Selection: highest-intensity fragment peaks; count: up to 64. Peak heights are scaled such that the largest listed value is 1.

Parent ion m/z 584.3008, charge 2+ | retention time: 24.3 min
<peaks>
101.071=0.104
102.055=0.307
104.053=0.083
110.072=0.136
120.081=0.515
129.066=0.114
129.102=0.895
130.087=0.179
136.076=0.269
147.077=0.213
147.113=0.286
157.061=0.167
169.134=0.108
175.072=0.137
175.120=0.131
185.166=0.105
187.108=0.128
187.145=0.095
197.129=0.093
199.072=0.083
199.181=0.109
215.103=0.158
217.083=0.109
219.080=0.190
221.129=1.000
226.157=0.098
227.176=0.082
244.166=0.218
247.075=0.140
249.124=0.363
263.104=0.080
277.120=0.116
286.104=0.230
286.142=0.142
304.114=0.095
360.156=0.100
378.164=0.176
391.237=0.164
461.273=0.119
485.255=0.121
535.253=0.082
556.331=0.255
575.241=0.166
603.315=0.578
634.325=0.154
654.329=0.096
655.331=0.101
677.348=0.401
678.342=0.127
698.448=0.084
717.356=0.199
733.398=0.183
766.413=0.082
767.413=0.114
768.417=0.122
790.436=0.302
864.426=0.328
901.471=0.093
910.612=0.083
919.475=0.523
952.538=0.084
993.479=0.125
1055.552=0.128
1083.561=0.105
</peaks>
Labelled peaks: immonium E 102.055, immonium F 120.081, y1-H2O 129.102, y1-NH3 130.087, y1 147.113, a2 221.129, b2 249.124, b3-H2O 360.156, b3 378.164, y4 461.273, y6 677.348, y7 790.436, y8-H2O 901.471, y8 919.475
Possible peptides:
1) TFEISESNLK - confident, 99%
Mods: none | Formula: C51H82N12O19 | Matched intensity: 42% | Organism: Methanococcus maripaludis | Stretches of unproven order: T1-F2, S5-E6, S7-L9
Likely also present: SSEFNPDFPK (2+, m/z 584.27): b2 175.072, y2 244.166, b3 304.114, y3 391.237, y5 603.315, y6 717.356, y7 864.426

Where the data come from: The study's record names Nitratidesulfovibrio vulgaris str. Hildenborough and Methanococcus maripaludis S2. Digestion: trypsin. The measurements used Orbitrap Exploris 480 as the mass spectrometer and HCD for fragmentation.